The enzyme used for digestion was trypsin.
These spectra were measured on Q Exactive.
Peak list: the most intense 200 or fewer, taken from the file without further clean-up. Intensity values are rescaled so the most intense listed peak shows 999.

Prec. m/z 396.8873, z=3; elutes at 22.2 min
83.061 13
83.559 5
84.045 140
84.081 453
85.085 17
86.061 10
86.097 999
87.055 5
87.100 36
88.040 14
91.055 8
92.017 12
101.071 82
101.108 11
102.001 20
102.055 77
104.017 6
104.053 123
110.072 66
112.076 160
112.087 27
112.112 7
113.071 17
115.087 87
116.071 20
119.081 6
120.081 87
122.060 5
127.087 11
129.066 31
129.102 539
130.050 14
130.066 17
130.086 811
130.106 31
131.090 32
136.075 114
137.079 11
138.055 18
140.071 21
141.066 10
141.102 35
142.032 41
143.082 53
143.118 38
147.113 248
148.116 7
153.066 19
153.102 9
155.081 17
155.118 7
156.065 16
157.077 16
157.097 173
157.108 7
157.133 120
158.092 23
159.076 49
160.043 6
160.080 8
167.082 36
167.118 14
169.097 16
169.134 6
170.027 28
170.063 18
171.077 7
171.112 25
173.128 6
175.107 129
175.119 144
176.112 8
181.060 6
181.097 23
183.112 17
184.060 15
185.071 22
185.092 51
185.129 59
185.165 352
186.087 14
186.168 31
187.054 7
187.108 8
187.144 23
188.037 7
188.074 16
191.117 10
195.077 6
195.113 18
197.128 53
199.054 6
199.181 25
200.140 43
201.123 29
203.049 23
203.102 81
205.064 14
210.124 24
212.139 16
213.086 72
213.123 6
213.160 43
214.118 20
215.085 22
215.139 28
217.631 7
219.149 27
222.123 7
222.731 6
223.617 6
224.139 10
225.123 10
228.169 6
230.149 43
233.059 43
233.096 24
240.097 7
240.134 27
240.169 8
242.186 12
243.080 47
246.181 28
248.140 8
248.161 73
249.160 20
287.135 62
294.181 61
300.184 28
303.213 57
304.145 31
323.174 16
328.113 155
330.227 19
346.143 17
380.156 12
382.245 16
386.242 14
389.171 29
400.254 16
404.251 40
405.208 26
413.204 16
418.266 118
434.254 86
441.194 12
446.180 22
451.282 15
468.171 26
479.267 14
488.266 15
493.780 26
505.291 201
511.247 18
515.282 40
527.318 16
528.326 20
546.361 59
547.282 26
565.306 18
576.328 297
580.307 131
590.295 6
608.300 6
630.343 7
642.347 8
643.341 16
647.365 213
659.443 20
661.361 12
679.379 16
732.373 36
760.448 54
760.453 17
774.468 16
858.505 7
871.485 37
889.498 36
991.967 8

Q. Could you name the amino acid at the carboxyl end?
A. K, that is, lysine.

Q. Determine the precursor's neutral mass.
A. Neutral mass = 3 × (m/z − 1.00728) = 1187.640 Da.

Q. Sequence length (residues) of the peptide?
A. Length: 11 residues.

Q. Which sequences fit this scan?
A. TTPDDIKGITK
Confidence: 99%
Next best: n/a

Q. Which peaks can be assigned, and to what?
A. imm. K-NH3 (84.08); imm. K-NH3 iso1 (85.09); imm. L/I (86.10); imm. L/I iso1 (87.10); imm. D (88.04); imm. K (101.11); y2-NH3²⁺ (116.07); y1-H2O (129.10); y1-NH3 (130.09); y1-NH3 iso1 (131.09); y1 (147.11); y1 iso1 (148.12); a2 (175.11); a2 iso1 (176.11); b2-H2O (185.09); y4-NH3²⁺ (201.12); b2 (203.10); y2-H2O (230.15); y2 (248.16); int(PDD) (328.11); y6²⁺ (330.23); y4-H2O (400.25); y4 (418.27); y9²⁺ (493.78); y5 (546.36); y6 (659.44); y7 (774.47); y8-H2O (871.49); y8 (889.50)

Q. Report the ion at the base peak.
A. It is imm. L/I at m/z 86.097: the immonium ion of leucine or isoleucine.

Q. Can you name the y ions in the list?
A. y1, y2, y4, y5, y6, y7, y8 and y9.

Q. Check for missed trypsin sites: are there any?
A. The count is 1, after K7.